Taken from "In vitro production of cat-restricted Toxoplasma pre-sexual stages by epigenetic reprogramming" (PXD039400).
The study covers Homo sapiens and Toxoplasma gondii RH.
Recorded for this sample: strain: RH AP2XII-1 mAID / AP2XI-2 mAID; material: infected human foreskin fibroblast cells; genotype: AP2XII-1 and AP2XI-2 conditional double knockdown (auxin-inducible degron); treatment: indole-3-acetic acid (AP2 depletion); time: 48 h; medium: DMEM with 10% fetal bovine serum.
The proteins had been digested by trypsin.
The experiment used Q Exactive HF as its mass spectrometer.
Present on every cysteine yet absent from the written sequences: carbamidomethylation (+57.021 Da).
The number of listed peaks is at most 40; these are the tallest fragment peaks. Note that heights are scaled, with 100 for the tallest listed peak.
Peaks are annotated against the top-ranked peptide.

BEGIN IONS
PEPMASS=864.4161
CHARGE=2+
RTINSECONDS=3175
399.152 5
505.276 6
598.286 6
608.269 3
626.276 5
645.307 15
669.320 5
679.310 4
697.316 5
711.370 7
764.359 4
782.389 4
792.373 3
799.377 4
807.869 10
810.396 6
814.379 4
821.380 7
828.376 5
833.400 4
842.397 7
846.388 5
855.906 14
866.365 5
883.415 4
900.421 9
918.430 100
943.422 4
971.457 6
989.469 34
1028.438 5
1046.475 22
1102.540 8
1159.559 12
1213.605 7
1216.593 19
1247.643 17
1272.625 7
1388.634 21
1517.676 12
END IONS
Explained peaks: y(10) at 918.430, y(11) at 989.469, y(16) at 1388.634, y(14) at 1216.593, precursor-NH3(2+) at 855.906, y(17) at 1517.676, y(13) at 1159.559, y(18)(2+) at 807.869, y(10)-H2O at 900.421, y(12) at 1102.540, y(9) at 821.380, y(5) at 505.276, b(9) at 810.396, y(11)-H2O at 971.457, PEGD internal at 399.152, b(7) at 626.276, y(8) at 764.359, b(7)-H2O at 608.269
Suggested sequence: LPEGDGGLAPGGSDASTAR
Match probability: 99%
Share of listed intensity explained: 66% | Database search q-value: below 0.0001 | Source protein: Non-specific serine/threonine protein kinase (BN1205_015350, B9Q562) | Protein positions: 912-930 | Precursor neutral mass: 1726.818 Da